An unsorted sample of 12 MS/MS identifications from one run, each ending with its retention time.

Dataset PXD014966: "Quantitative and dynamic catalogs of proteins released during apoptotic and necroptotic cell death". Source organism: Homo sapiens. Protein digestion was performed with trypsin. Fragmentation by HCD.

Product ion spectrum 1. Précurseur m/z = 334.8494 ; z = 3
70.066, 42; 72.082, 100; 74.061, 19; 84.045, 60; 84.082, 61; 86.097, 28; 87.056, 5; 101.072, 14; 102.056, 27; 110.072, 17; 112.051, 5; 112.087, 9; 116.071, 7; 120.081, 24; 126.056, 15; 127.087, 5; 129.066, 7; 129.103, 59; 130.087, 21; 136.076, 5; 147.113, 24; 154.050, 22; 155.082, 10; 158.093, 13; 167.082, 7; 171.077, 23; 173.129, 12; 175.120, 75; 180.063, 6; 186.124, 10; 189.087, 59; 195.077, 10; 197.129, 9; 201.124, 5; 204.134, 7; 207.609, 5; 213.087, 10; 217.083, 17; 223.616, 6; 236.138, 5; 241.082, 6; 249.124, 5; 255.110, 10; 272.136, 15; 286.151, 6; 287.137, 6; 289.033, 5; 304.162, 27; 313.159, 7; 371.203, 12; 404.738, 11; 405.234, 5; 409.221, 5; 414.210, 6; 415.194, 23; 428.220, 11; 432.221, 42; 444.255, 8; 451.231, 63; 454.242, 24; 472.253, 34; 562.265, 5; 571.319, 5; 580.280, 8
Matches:
1. DRVTVQER, 99%
Matched peaks: imm V = 72.082; imm T = 74.061; imm E-H2O = 84.045; imm Q = 101.072; imm E = 102.056; imm R-NH3 = 112.087; y_1-NH3 = 158.093; y_1 = 175.120; y_3-H2O²⁺ = 207.609; b_2-NH3 = 255.110; b_2 = 272.136; y_2-H2O = 286.151; y_2-NH3 = 287.137; y_2 = 304.162; b_3 = 371.203; y_3-H2O = 414.210; y_3-NH3 = 415.194; y_3 = 432.221; y_7²⁺ = 444.255; b_4-H2O = 454.242; b_4 = 472.253; b_5 = 571.319
RT (min): 14.3

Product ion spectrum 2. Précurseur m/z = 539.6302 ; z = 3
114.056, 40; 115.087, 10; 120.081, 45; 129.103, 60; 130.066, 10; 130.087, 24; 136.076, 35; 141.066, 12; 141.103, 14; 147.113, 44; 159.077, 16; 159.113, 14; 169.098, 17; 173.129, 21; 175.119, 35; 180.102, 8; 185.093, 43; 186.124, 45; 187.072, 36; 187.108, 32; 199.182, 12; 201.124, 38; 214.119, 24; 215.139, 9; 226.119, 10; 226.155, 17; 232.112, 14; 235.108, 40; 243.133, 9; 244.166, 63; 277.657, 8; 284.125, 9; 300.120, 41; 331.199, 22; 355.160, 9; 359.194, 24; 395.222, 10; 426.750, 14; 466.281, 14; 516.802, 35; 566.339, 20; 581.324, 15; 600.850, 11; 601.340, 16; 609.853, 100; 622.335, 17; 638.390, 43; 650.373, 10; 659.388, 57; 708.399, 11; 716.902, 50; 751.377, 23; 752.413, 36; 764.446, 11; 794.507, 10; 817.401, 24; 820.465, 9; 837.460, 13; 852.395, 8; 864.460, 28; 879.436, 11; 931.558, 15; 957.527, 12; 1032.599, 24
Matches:
1. [Acetyl]-AADVSVTHRPPLSPK, 99%
Matched peaks: b_1 = 114.056; y_1-H2O = 129.103; y_1-NH3 = 130.087; y_1 = 147.113; int AD-CO = 159.077; int VS-CO = 159.113; int VS-H2O = 169.098; int VT-CO = 173.129; b_2 = 185.093; int AD = 187.072; int VS = 187.108; int VT = 201.124; y_2-H2O = 226.155; y_2 = 244.166; b_3 = 300.120; y_3 = 331.199; y_8²⁺ = 466.281; y_9²⁺ = 516.802; y_10²⁺ = 566.339; y_11-H2O²⁺ = 600.850; y_11-NH3²⁺ = 601.340; y_11²⁺ = 609.853; y_6 = 638.390; y_12²⁺ = 659.388; y_13²⁺ = 716.902; y_8 = 931.558; y_9 = 1032.599
RT (min): 48.3

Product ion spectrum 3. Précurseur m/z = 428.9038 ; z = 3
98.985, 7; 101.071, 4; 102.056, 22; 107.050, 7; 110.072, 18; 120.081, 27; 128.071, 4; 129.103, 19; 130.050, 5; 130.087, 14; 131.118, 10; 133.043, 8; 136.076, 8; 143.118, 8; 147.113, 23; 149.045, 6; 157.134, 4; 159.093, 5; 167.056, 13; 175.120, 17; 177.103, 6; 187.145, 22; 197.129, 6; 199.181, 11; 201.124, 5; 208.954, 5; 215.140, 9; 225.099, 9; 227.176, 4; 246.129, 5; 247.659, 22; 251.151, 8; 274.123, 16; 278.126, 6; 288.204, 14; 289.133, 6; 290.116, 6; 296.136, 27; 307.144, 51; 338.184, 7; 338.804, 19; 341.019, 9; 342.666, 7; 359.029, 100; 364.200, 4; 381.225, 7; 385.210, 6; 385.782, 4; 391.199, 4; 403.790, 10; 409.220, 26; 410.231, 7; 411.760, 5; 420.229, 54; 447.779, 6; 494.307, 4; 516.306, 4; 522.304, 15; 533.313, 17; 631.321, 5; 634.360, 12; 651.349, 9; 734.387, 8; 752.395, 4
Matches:
1. ASHLLETLLC[Carbamidomethyl]K, 99%
Matched peaks: imm E = 102.056; imm H = 110.072; y_1-H2O = 129.103; y_1-NH3 = 130.087; imm C(cam) = 133.043; y_1 = 147.113; b_3-H2O = 278.126; y_2-H2O = 289.133; y_2-NH3 = 290.116; b_3 = 296.136; y_2 = 307.144; int SHL = 338.184; a_4 = 381.225; b_4 = 409.220; y_3 = 420.229; a_5 = 494.307; b_5 = 522.304; y_4 = 533.313; y_5 = 634.360; b_6 = 651.349; b_7-H2O = 734.387; b_7 = 752.395
RT (min): 70.4

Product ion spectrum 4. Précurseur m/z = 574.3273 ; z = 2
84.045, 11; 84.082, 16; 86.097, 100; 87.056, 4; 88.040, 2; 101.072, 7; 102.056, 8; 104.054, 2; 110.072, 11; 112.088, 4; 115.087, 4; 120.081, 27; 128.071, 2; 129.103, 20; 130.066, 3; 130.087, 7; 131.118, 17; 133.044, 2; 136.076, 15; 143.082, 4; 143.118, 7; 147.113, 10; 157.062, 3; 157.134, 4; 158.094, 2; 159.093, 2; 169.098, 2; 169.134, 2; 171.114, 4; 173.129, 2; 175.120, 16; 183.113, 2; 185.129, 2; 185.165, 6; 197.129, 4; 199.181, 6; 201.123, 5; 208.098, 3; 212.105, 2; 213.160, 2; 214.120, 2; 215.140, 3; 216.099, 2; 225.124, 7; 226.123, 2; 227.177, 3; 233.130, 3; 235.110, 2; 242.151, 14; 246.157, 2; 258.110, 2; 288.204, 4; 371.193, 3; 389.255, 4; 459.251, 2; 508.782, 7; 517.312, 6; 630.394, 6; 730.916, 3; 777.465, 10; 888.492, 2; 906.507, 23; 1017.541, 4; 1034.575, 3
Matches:
1. LQEFLQTLR, 99%
Matched peaks: imm E-H2O = 84.045; imm L/I = 86.097; imm Q = 101.072; imm E = 102.056; imm R-NH3 = 112.088; imm F = 120.081; y_1-NH3 = 158.094; y_1 = 175.120; int TL-H2O = 197.129; int TL = 215.140; b_2-NH3 = 225.124; b_2 = 242.151; int QE = 258.110; y_2 = 288.204; b_3 = 371.193; y_3 = 389.255; y_8-H2O²⁺ = 508.782; y_4 = 517.312; y_5 = 630.394; y_6 = 777.465; y_7-H2O = 888.492; y_7 = 906.507; y_8-NH3 = 1017.541; y_8 = 1034.575
RT (min): 69.3

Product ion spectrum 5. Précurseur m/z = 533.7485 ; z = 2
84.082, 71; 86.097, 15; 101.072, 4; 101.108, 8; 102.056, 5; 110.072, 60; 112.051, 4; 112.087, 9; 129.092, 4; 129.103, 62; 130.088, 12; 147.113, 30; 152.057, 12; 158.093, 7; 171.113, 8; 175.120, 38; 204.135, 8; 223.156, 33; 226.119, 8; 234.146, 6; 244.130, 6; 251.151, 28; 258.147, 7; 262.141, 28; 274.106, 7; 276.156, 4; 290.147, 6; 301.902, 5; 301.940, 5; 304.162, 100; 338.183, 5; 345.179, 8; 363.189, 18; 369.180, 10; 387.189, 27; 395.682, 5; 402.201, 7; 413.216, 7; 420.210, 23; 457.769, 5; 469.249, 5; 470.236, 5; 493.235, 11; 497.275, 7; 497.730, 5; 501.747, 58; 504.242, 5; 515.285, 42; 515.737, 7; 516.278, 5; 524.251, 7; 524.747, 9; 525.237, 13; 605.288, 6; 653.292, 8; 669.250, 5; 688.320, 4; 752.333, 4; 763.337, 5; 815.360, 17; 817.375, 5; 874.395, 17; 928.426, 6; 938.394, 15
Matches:
1. KGEM[Oxidation]TAEER, 90%
Matched peaks: imm K-NH3 = 84.082; a_1 = 101.108; imm E = 102.056; imm R-NH3 = 112.087; y_1-NH3 = 158.093; y_1 = 175.120; y_2 = 304.162; precursor-CH4SO²⁺ = 501.747; y_4 = 504.242; precursor-H2O²⁺ = 524.747; precursor-NH3²⁺ = 525.237; y_5 = 605.288; y_6 = 752.333; b_7 = 763.337; y_7-CH4SO = 817.375; y_8-CH4SO = 874.395; y_8 = 938.394
Probable second peptide in the scan: HLSGEEHEK [z=2] - y_1 = 147.113; b_2 = 251.151; y_2 = 276.156; b_3 = 338.183; y_3 = 413.216; b_5 = 524.251; b_6 = 653.292; y_7 = 815.360
RT (min): 8.9

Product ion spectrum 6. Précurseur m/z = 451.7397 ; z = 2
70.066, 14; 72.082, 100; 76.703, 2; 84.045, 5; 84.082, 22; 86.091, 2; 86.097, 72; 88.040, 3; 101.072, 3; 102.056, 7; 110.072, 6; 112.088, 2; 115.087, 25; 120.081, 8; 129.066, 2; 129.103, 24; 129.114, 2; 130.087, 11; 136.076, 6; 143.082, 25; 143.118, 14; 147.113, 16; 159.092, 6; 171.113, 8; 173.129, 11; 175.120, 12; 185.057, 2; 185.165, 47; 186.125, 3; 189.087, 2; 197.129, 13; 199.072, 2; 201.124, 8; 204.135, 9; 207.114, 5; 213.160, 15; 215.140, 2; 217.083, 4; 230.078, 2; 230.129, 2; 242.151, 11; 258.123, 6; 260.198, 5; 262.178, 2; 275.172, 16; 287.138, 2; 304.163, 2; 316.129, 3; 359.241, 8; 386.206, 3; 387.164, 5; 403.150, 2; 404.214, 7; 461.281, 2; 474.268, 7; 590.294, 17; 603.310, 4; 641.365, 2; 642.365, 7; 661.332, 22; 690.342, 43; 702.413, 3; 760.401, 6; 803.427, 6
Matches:
1. AAVAWEAGK, 90%
Matched peaks: imm V = 72.082; imm E-H2O = 84.045; imm K-NH3 = 84.082; imm E = 102.056; a_2 = 115.087; y_1-H2O = 129.103; y_1-NH3 = 130.087; b_2 = 143.082; y_1 = 147.113; imm W = 159.092; y_2-H2O = 186.125; y_2 = 204.135; b_3 = 242.151; y_3 = 275.172; y_5-NH3²⁺ = 287.138; y_4-H2O = 386.206; y_4 = 404.214; y_5 = 590.294; y_6 = 661.332; y_7 = 760.401
RT (min): 34.9

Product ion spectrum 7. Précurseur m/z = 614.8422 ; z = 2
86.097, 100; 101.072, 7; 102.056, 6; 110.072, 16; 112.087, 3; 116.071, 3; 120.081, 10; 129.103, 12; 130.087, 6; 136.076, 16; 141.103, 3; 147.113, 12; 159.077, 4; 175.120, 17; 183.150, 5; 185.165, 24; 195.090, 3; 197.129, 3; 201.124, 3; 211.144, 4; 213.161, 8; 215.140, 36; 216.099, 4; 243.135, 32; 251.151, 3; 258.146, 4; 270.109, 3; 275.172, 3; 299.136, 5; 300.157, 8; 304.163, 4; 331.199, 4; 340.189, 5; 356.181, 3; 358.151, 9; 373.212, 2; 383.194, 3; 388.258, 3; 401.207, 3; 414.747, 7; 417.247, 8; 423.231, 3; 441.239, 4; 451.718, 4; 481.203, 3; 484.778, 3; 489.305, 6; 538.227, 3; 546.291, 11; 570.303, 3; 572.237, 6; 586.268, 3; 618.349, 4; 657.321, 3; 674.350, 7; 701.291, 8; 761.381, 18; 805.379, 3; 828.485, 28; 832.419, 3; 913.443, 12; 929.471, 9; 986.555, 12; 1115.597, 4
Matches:
1. IEGTPLETIQK, 99%
Matched peaks: imm L/I = 86.097; imm Q = 101.072; imm E = 102.056; y_1-H2O = 129.103; y_1-NH3 = 130.087; y_1 = 147.113; int GT = 159.077; int PL-CO = 183.150; int PL = 211.144; a_2 = 215.140; b_2 = 243.135; y_2-NH3 = 258.146; y_2 = 275.172; b_3 = 300.157; int PLE = 340.189; a_4 = 373.212; b_4-H2O = 383.194; y_3 = 388.258; b_4 = 401.207; y_7²⁺ = 414.747; int TPLE = 441.239; y_9-H2O²⁺ = 484.778; y_4 = 489.305; y_5 = 618.349; y_7 = 828.485; y_9 = 986.555; y_10 = 1115.597
Probable second peptide in the scan: IVYGHLDDPASQEIER [z=3] - y_1 = 175.120; b_2 = 213.161; y_2 = 304.163; y_3 = 417.247; y_4 = 546.291; b_5 = 570.303; y_5 = 674.350; y_6 = 761.381; y_7 = 832.419; b_8 = 913.443; y_8 = 929.471
RT (min): 52.2

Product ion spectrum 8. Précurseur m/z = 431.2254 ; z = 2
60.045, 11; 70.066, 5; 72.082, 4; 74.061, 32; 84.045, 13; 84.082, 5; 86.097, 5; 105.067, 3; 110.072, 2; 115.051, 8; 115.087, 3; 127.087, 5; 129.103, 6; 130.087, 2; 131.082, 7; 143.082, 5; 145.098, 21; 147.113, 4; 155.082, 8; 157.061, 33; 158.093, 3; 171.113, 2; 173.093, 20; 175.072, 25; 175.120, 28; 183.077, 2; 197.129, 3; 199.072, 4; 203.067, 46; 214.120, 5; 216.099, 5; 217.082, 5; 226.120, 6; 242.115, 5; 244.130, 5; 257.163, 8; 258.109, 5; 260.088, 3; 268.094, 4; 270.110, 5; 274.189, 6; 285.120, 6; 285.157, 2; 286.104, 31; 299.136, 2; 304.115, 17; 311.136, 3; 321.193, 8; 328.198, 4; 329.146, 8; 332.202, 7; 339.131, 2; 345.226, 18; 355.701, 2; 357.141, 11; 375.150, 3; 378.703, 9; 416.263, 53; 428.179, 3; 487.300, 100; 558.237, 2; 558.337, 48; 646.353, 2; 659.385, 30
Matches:
1. SDTAAAAVR, 99%
Matched peaks: a_1 = 60.045; imm V = 72.082; imm T = 74.061; int AA-CO = 115.087; int AA = 143.082; int TA-CO = 145.098; int TA-H2O = 155.082; y_1-NH3 = 158.093; int AV = 171.113; int TA = 173.093; a_2 = 175.072; y_1 = 175.120; int DT-H2O = 199.072; b_2 = 203.067; int AAA = 214.120; int DT = 217.082; int TAA-H2O = 226.120; int TAA = 244.130; y_2-NH3 = 257.163; y_2 = 274.189; int AAAA = 285.157; b_3-H2O = 286.104; b_3 = 304.115; y_7-H2O²⁺ = 321.193; y_3-NH3 = 328.198; y_3 = 345.226; b_4-H2O = 357.141; b_4 = 375.150; y_8-H2O²⁺ = 378.703; y_4 = 416.263; b_5-H2O = 428.179; y_5 = 487.300; y_6 = 558.337; y_7 = 659.385
RT (min): 15.3

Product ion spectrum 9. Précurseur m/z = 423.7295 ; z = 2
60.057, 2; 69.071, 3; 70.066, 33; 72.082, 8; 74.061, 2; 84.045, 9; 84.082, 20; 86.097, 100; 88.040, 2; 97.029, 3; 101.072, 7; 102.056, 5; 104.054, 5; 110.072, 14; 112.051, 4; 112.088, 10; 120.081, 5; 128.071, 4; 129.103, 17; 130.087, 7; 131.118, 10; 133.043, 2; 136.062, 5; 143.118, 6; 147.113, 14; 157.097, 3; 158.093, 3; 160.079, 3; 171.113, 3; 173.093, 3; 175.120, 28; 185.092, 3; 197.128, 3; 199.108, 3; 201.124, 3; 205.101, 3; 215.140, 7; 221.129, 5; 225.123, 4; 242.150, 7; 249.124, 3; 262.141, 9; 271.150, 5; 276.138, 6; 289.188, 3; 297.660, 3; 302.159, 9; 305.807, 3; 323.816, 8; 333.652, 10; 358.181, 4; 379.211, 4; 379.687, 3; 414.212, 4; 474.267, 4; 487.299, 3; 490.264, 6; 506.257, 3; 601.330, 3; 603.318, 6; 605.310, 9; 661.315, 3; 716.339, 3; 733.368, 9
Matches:
1. LQMGQAAK, 99%
Matched peaks: imm Q-NH3 = 84.045; imm K-NH3 = 84.082; imm L/I = 86.097; imm Q = 101.072; imm M = 104.054; y_1-H2O = 129.103; y_1-NH3 = 130.087; y_1 = 147.113; y_2-NH3 = 201.124; b_2-NH3 = 225.123; b_2 = 242.150; y_3 = 289.188; y_5 = 474.267; y_6 = 605.310; y_7-NH3 = 716.339; y_7 = 733.368
RT (min): 19.7

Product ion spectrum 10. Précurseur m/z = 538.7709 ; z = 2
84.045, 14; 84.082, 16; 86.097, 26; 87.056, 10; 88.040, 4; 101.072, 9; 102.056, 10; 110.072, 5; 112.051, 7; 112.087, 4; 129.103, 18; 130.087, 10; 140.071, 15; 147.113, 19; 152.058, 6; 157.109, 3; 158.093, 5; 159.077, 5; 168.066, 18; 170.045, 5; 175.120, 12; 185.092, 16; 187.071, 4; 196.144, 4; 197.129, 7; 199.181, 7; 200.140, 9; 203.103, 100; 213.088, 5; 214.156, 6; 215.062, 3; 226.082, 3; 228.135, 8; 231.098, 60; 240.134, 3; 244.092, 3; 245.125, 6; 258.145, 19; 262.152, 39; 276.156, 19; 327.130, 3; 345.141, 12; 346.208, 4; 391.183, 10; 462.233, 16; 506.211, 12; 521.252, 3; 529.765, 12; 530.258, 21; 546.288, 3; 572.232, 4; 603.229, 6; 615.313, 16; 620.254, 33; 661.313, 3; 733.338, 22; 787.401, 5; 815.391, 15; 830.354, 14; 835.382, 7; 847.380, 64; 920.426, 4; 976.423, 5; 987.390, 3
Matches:
1. RELTDAESR, 99%
Matched peaks: imm E-H2O = 84.045; imm L/I = 86.097; imm D = 88.040; imm E = 102.056; imm R-NH3 = 112.087; y_1-H2O = 157.109; y_1-NH3 = 158.093; y_1 = 175.120; y_2-NH3 = 245.125; y_2 = 262.152; y_4 = 462.233; precursor-H2O²⁺ = 529.765; precursor-NH3²⁺ = 530.258; b_5 = 615.313; a_7 = 787.401; b_7 = 815.391; y_8 = 920.426
Probable second peptide in the scan: TENLNDDEK [z=2] - y_1 = 147.113; b_2 = 231.098; y_2 = 276.156; b_3 = 345.141; y_3 = 391.183; y_4 = 506.211; y_5 = 620.254; y_6 = 733.338; y_7 = 847.380; y_8 = 976.423
RT (min): 14.0

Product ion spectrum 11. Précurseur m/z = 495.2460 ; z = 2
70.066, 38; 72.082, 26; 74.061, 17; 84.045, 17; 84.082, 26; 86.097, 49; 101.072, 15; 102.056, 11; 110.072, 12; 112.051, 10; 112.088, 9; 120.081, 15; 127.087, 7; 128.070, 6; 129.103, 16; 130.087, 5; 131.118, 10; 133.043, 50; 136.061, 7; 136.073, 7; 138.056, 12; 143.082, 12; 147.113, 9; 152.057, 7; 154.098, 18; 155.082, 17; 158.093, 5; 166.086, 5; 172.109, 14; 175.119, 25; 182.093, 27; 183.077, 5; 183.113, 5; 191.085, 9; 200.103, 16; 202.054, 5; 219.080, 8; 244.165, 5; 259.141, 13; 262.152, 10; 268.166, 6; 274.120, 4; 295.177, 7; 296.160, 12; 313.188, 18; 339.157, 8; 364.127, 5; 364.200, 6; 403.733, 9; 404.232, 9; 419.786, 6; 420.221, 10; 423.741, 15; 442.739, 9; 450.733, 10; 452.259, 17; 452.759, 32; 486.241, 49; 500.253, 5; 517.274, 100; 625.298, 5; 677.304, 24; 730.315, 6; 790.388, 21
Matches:
1. QALC[Carbamidomethyl]PGSTR, 99%
Matched peaks: imm P = 70.066; imm T = 74.061; imm Q-NH3 = 84.045; imm L/I = 86.097; a_1 = 101.072; imm R-NH3 = 112.088; int PG-CO = 127.087; imm C(cam) = 133.043; int PG = 155.082; y_1-NH3 = 158.093; a_2 = 172.109; y_1 = 175.119; b_2-H2O = 182.093; b_2-NH3 = 183.077; b_2 = 200.103; y_5²⁺ = 259.141; int LC[Carbamidomethyl] = 274.120; b_3-H2O = 295.177; b_3-NH3 = 296.160; b_3 = 313.188; y_6²⁺ = 339.157; y_4 = 420.221; precursor-H2O²⁺ = 486.241; y_5 = 517.274; y_6 = 677.304; y_7 = 790.388
RT (min): 19.3

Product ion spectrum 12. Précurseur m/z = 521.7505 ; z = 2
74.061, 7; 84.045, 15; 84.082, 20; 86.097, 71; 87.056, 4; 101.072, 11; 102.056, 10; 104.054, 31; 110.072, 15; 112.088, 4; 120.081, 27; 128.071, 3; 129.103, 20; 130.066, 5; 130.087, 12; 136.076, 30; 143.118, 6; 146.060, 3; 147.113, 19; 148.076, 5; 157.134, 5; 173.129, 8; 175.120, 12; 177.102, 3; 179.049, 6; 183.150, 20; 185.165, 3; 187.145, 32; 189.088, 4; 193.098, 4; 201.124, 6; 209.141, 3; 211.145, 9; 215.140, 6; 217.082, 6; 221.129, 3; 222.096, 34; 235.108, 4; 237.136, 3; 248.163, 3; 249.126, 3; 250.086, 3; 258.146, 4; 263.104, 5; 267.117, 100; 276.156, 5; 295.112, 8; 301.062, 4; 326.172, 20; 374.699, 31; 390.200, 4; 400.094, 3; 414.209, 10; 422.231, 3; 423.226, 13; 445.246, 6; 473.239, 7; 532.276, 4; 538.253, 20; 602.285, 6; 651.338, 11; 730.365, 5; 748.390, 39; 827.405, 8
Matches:
1. MYPIDFEK, 99%
Matched peaks: imm E-H2O = 84.045; imm K-NH3 = 84.082; imm L/I = 86.097; imm E = 102.056; imm M = 104.054; imm F = 120.081; y_1-H2O = 129.103; y_1-NH3 = 130.087; imm Y = 136.076; y_1 = 147.113; int PI-CO = 183.150; int PI = 211.145; int DF-CO = 235.108; y_2-H2O = 258.146; int DF = 263.104; a_2 = 267.117; y_2 = 276.156; b_2 = 295.112; y_5²⁺ = 326.172; y_6²⁺ = 374.699; y_3 = 423.226; int PIDF = 473.239; y_4 = 538.253; int PIDFE = 602.285; y_5 = 651.338; y_6 = 748.390
RT (min): 63.2